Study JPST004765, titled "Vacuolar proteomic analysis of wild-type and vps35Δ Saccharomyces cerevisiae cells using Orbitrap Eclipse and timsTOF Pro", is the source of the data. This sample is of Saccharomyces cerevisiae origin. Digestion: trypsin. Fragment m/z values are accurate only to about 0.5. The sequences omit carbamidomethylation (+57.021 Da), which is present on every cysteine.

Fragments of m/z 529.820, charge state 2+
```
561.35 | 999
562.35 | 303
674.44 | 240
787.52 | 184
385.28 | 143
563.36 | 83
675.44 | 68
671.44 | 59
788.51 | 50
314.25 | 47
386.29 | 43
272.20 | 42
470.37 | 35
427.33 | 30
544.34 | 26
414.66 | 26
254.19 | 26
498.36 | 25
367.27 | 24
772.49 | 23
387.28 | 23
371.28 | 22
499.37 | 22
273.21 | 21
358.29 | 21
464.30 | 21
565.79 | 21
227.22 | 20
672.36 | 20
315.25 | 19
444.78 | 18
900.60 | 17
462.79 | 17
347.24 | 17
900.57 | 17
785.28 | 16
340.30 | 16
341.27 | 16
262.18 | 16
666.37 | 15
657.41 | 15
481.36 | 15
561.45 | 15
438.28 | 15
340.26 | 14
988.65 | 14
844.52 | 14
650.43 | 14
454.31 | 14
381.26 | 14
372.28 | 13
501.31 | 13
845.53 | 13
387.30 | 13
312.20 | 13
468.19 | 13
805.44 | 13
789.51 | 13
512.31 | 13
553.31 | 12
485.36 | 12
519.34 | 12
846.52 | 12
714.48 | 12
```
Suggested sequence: ASLLIPAAFR
Posterior probability: 99%
Alternatives: nothing close
Modifications: none | Monoisotopic mass: 1057.6284 Da | Cleavages seen: 4 of 9 | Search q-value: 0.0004 | Measured neutral mass: 1057.625 Da | Order not shown by the fragments: A1-L3, A7-R10
Interpreted peaks: 254.19: b3-H2O, 272.20: b3, 367.27: b4-H2O, 385.28: b4, 386.29: b4 13C, 464.30: y4, 470.37: a5, 498.36: b5, 544.34: y5-NH3, 561.35: y5, 674.44: y6, 675.44: y6 13C, 787.52: y7, 788.51: y7 13C